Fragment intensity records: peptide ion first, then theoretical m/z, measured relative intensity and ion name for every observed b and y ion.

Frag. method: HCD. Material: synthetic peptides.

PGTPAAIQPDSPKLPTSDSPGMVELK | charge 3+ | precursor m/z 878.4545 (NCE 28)
147.113 , 10 "y_1"
155.081 , 47 "b_2"
256.129 , 97 "b_3"
260.197 , 23 "y_2"
389.239 , 8 "y_3"
424.219 , 10 "b_5"
488.308 , 6 "y_4"
495.256 , 26 "b_6"
608.340 , 29 "b_7"
630.811 , 31 "y_12++"
687.375 , 34 "b_14++"
736.399 , 36 "b_8"
773.423 , 17 "y_7"
799.927 , 11 "y_15++"
843.443 , 21 "y_16++"
860.455 , 29 "y_8"
887.455 , 5 "b_18++"
948.479 , 7 "b_10"
949.482 , 83 "y_18++"
975.482 , 5 "y_9"
1013.512 , 21 "y_19++"
1035.510 , 10 "b_11"
1062.514 , 9 "y_10"
1070.054 , 21 "y_20++"
1105.572 , 21 "y_21++"
1141.091 , 10 "y_22++"
1163.561 , 7 "y_11"
1187.583 , 7 "b_24++"
1189.617 , 73 "y_23++"
1240.141 , 4 "y_24++"
1260.614 , 100 "y_12"
1268.652 , 8 "y_25++"
1373.698 , 18 "y_13"
1373.742 , 18 "b_14"

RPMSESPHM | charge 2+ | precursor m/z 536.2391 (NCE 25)
150.058 , 2 "y_1"
254.161 , 1 "b_2"
287.117 , 10 "y_2"
344.658 , 4 "b_6++"
384.170 , 15 "y_3"
393.184 , 5 "b_7++"
461.714 , 100 "b_8++"
601.276 , 11 "b_5"
688.308 , 37 "b_6"
785.361 , 5 "b_7"
915.370 , 6 "y_8"
922.420 , 3 "b_8"

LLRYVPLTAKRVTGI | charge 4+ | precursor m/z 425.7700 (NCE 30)
132.102 , 6 "y_1"
189.123 , 5 "y_2"
227.175 , 3 "b_2"
273.674 , 2 "b_4++"
290.171 , 2 "y_3"
323.208 , 2 "b_5++"
337.221 , 4 "y_6++"
352.557 , 22 "y_10+++"
371.734 , 3 "b_6++"
372.740 , 4 "y_7++"
383.277 , 18 "b_3"
423.264 , 33 "y_8++"
479.806 , 23 "y_9++"
491.968 , 10 "y_13+++"
514.319 , 2 "b_9++"
523.659 , 7 "b_14+++"
528.332 , 100 "y_10++"
529.663 , 32 "y_14+++"
545.341 , 7 "y_5"
546.340 , 26 "b_4"
645.408 , 22 "b_5"
673.436 , 11 "y_6"
742.461 , 3 "b_6"
744.473 , 17 "y_7"
845.520 , 44 "y_8"
958.604 , 8 "y_9"

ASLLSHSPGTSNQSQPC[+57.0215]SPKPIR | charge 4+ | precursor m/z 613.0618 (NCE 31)
159.076 , 15 "b_2"
175.119 , 9 "y_1"
272.160 , 7 "b_3"
305.705 , 1 "y_5++"
318.845 , 3 "y_8+++"
349.221 , 2 "y_6++"
385.256 , 14 "y_3"
433.228 , 4 "y_11+++"
471.242 , 5 "y_12+++"
476.248 , 5 "b_10++"
477.763 , 100 "y_8++"
500.253 , 5 "y_13+++"
541.792 , 9 "y_9++"
576.786 , 8 "b_12++"
585.308 , 68 "y_10++"
610.404 , 10 "y_5"
614.304 , 4 "y_17+++"
640.815 , 28 "b_13++"
649.338 , 23 "y_11++"
659.990 , 3 "y_18+++"
688.997 , 6 "b_20+++"
689.001 , 6 "y_19+++"
696.367 , 15 "b_7"
697.436 , 5 "y_6"
706.359 , 17 "y_12++"
721.348 , 10 "b_21+++"
726.696 , 9 "y_20+++"
749.875 , 11 "y_13++"
759.043 , 9 "b_22+++"
764.390 , 6 "y_21+++"
793.401 , 6 "y_22+++"
793.420 , 6 "b_8"
800.399 , 3 "y_14++"
828.910 , 5 "y_15++"
850.442 , 8 "b_9"
857.466 , 4 "y_7"
877.436 , 15 "y_16++"
920.952 , 6 "y_17++"
951.489 , 6 "b_10"
954.519 , 44 "y_8"
1038.521 , 4 "b_11"
1082.578 , 3 "y_9"
1152.564 , 3 "b_12"

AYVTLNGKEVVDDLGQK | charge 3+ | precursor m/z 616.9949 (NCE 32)
138.089 , 1 "y_2++"
147.113 , 16 "y_1"
235.108 , 100 "b_2"
275.171 , 6 "y_2"
332.193 , 24 "y_3"
334.176 , 11 "b_3"
387.703 , 1 "y_7++"
435.224 , 6 "b_4"
445.277 , 37 "y_4"
488.759 , 1 "b_9++"
548.308 , 1 "b_5"
560.304 , 18 "y_5"
565.806 , 4 "y_10++"
594.317 , 9 "y_11++"
645.340 , 1 "b_12++"
651.338 , 33 "y_12++"
662.351 , 1 "b_6"
675.331 , 36 "y_6"
707.880 , 28 "y_13++"
719.372 , 1 "b_7"
758.404 , 72 "y_14++"
759.396 , 15 "b_14++"
774.399 , 34 "y_7"
807.938 , 70 "y_15++"
847.467 , 1 "b_8"
873.468 , 17 "y_8"
889.470 , 4 "y_16++"
976.510 , 9 "b_9"
1002.510 , 24 "y_9"
1075.578 , 4 "b_10"
1130.605 , 4 "y_10"
1187.627 , 9 "y_11"
1301.670 , 7 "y_12"
1414.754 , 1 "y_13"

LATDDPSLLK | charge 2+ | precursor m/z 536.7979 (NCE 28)
147.113 , 12 "y_1"
185.128 , 83 "b_2"
260.197 , 10 "y_2"
279.186 , 1 "y_5++"
286.176 , 8 "b_3"
336.700 , 1 "y_6++"
373.281 , 4 "y_3"
394.213 , 1 "y_7++"
401.203 , 2 "b_4"
444.737 , 16 "y_8++"
460.313 , 3 "y_4"
480.256 , 2 "y_9++"
516.230 , 2 "b_5"
557.366 , 79 "y_5"
672.393 , 24 "y_6"
700.315 , 2 "b_7"
787.420 , 27 "y_7"
813.399 , 2 "b_8"
888.467 , 100 "y_8"
926.483 , 1 "b_9"
959.504 , 38 "y_9"

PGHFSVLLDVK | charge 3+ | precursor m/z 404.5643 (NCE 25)
146.574 , 1 "b_3++"
147.113 , 25 "y_1"
220.108 , 7 "b_4++"
237.650 , 4 "y_4++"
246.181 , 100 "y_2"
263.624 , 49 "b_5++"
292.140 , 28 "b_3"
294.192 , 12 "y_5++"
313.158 , 13 "b_6++"
343.726 , 2 "y_6++"
361.208 , 24 "y_3"
369.700 , 17 "b_7++"
426.242 , 5 "b_8++"
439.209 , 14 "b_4"
474.292 , 64 "y_4"
483.756 , 25 "b_9++"
526.241 , 36 "b_5"
529.306 , 1 "y_9++"
557.816 , 7 "y_10++"
587.376 , 74 "y_5"
625.309 , 41 "b_6"
686.445 , 19 "y_6"
738.393 , 27 "b_7"
773.477 , 9 "y_7"
851.477 , 2 "b_8"
920.545 , 2 "y_8"
966.504 , 4 "b_9"

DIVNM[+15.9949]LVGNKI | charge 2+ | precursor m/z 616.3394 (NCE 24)
132.102 , 6 "y_1"
229.118 , 91 "b_2"
260.197 , 29 "y_2"
328.187 , 32 "b_3"
374.240 , 10 "y_3"
395.728 , 2 "y_7++"
431.261 , 100 "y_4"
442.230 , 6 "b_4"
452.750 , 12 "y_8++"
502.284 , 63 "y_9++"
530.330 , 36 "y_5"
550.792 , 9 "b_10++"
558.826 , 2 "y_10++"
589.265 , 20 "b_5"
643.414 , 20 "y_6"
702.349 , 27 "b_6"
790.449 , 20 "y_7"
801.417 , 37 "b_7"
858.439 , 4 "b_8"
904.492 , 88 "y_8"
972.482 , 10 "b_9"
1003.560 , 63 "y_9"

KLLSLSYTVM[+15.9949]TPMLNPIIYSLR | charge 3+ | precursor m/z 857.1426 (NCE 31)
175.119 , 24 "y_1"
288.203 , 4 "y_2"
355.270 , 6 "b_3"
375.235 , 11 "y_3"
431.263 , 17 "y_7++"
488.285 , 5 "y_8++"
538.298 , 23 "y_4"
555.386 , 8 "b_5"
651.382 , 19 "y_5"
658.873 , 15 "y_11++"
709.397 , 5 "y_12++"
764.466 , 5 "y_6"
805.482 , 7 "b_7"
861.519 , 100 "y_7"
906.529 , 11 "b_8"
975.562 , 54 "y_8"
1005.598 , 23 "b_9"
1088.646 , 27 "y_9"
1219.687 , 8 "y_10"
1253.681 , 11 "b_11"
1316.740 , 25 "y_11"
1417.787 , 5 "y_12"

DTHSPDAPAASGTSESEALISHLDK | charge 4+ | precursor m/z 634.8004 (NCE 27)
147.113 , 7 "y_1"
217.082 , 3 "b_2"
262.140 , 7 "y_2"
300.161 , 5 "y_5++"
327.130 , 2 "b_6++"
354.141 , 6 "b_3"
356.703 , 3 "y_6++"
362.648 , 10 "b_7++"
375.224 , 7 "y_3"
411.175 , 76 "b_8++"
413.245 , 2 "y_7++"
441.173 , 23 "b_4"
446.693 , 48 "b_9++"
448.764 , 3 "y_8++"
482.212 , 29 "b_10++"
512.283 , 9 "y_4"
513.285 , 3 "y_9++"
525.262 , 3 "y_15+++"
525.728 , 8 "b_11++"
538.226 , 2 "b_5"
548.941 , 1 "y_16+++"
554.239 , 1 "b_12++"
556.801 , 6 "y_10++"
599.315 , 54 "y_5"
604.763 , 3 "b_13++"
604.971 , 79 "y_18+++"
621.322 , 7 "y_11++"
628.650 , 6 "y_19+++"
653.253 , 16 "b_6"
664.838 , 18 "y_12++"
712.399 , 26 "y_6"
715.362 , 19 "y_13++"
724.290 , 100 "b_7"
728.354 , 1 "y_22+++"
743.873 , 56 "y_14++"
787.389 , 88 "y_15++"
821.342 , 2 "b_8"
822.907 , 63 "y_16++"
825.483 , 14 "y_7"
858.426 , 39 "y_17++"
892.380 , 30 "b_9"
896.520 , 13 "y_8"
906.952 , 19 "y_18++"
942.471 , 1 "y_19++"
963.417 , 10 "b_10"
1025.563 , 7 "y_9"
1050.449 , 1 "b_11"
1112.595 , 12 "y_10"
1241.637 , 3 "y_11"
1328.669 , 4 "y_12"